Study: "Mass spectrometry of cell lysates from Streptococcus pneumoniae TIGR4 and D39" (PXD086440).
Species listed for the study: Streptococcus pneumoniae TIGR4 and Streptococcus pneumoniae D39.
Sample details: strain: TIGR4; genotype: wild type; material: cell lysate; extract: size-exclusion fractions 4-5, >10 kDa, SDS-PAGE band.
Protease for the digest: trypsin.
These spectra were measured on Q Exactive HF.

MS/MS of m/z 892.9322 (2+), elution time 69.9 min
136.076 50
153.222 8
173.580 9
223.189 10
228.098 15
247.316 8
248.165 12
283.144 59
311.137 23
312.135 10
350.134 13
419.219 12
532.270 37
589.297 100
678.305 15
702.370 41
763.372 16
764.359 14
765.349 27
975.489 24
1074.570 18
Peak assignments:
m/z 136.076: imm. Y
m/z 283.144: a_2
m/z 311.137: b_2
m/z 350.134: int(YEG)
m/z 532.270: y_6
m/z 589.297: y_7
m/z 702.370: y_8
m/z 975.489: y_10
m/z 1074.570: y_11
Rank 1: FYEGDVVC[+57.0215]IIGPSGSGK
Estimated confidence: 90%
Chemical formula: C79H121N19O26S; Monoisotopic mass: 1783.8451 Da; Precursor error: +2.7 ppm; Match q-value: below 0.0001; From protein: Amino acid ABC transporter, ATP-binding protein (SPD_1099, A0A0H2ZPL5); Organism: Streptococcus pneumoniae; Measured neutral mass: 1783.850 Da; Order not fixed by the main ion series: F1-Y2, E3-V6, C8-I9, P12-K17